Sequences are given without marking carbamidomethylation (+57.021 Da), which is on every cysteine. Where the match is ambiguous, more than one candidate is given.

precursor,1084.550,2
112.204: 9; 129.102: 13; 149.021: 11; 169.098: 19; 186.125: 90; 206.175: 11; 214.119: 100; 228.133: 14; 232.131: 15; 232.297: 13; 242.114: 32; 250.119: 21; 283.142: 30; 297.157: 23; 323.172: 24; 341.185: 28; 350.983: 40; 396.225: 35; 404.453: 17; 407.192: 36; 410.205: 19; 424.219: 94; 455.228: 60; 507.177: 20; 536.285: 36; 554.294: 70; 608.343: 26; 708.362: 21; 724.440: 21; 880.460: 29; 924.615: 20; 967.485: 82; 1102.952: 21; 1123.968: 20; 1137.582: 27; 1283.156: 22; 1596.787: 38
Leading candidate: NVSATVSIN(deam)GSGISGNTAINYK (90%)
Mods: deamidation on N9
Monoisotopic mass: 2167.0757 Da
Neutral mass: 2167.085 Da
Matched peaks:
| m/z | ion |
|---|---|
| 214.12 | b2 |
| 424.22 | y3 |
| 186.13 | a2 |
| 967.49 | y9 |
| 554.29 | b6-H2O |
| 455.23 | b5-H2O |
| 1596.79 | y16 |
| 407.19 | y3-NH3 |
| 283.14 | b3-H2O |
| 880.46 | y8 |
| 1137.58 | y11 |
| 608.34 | y5 |
| 228.13 | internal IN |
| 129.10 | y1-H2O |

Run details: Derived from Homo sapiens. For digestion, trypsin was used. The fragments were produced by HCD.